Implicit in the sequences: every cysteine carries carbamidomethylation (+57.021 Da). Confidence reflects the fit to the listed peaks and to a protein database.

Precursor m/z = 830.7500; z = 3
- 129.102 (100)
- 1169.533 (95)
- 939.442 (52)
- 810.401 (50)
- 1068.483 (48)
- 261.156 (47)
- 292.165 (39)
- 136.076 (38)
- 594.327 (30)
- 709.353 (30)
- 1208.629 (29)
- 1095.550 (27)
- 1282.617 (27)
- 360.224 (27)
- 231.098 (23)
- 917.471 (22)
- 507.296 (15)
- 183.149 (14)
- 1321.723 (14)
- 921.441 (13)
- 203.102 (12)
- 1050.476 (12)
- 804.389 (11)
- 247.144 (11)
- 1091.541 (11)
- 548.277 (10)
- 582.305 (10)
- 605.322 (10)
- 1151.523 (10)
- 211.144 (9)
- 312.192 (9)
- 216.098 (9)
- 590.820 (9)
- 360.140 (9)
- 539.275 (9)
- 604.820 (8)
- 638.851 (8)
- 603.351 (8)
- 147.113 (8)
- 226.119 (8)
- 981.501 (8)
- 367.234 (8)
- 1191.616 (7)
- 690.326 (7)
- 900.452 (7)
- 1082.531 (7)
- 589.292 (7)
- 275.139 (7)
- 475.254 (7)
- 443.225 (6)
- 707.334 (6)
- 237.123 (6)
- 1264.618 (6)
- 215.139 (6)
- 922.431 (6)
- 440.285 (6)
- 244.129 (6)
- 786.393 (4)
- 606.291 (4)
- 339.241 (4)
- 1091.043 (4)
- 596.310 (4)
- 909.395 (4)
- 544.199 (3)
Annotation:
- 129.10: y1-H2O
- 136.08: imm Y
- 147.11: y1
- 183.15: int PI-CO
- 203.10: int TE-CO
- 211.14: int PI
- 215.14: int IT
- 216.10: int NT
- 231.10: int TE
- 244.13: y2-NH3
- 247.14: int FV
- 261.16: y2
- 275.14: b2-NH3
- 292.17: b2
- 312.19: int PIT
- 339.24: int KPI
- 360.14: int TEE
- 360.22: y3
- 440.29: int KPIT
- 443.23: int NTNL
- 475.25: int PITY
- 507.30: y4
- 539.28: b9-H2O 2+
- 548.28: b9 2+
- 594.33: y5
- 596.31: b10-NH3 2+
- 603.35: b5
- 604.82: b10 2+
- 605.32: b10 2+ isotope
- 709.35: y6
- 810.40: y7
- 921.44: y8-H2O
- 939.44: y8
- 981.50: b8
- 1050.48: y9-H2O
- 1068.48: y9
- 1091.04: y19-H2O 2+
- 1091.54: y19-NH3 2+
- 1095.55: b9
- 1151.52: y10-H2O
- 1169.53: y10
- 1191.62: b10-NH3
- 1208.63: b10
- 1264.62: y11-H2O
- 1282.62: y11
- 1321.72: b11
Top candidate: YKPITYNTNLLTEETDSFVNK
Match confidence: near certain, 99%
PTMs: none | Formula: C112H172N26O38 | Calculated monoisotopic mass: 2489.2326 Da | Mass error: -1.8 ppm | Share of listed intensity explained: 87% | Cleavages seen: 15 of 20 | Protein: Tubulin polyglutamylase complex subunit 2 (TPGS2, Q68CL5) | Protein's organism: Homo sapiens | Precursor neutral mass: 2489.228 Da | Order not fixed by the main ion series: Y1-K2, P3-T5, Y6-T8

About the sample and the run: Species sampled: Homo sapiens. For these spectra the fragmentation method was HCD.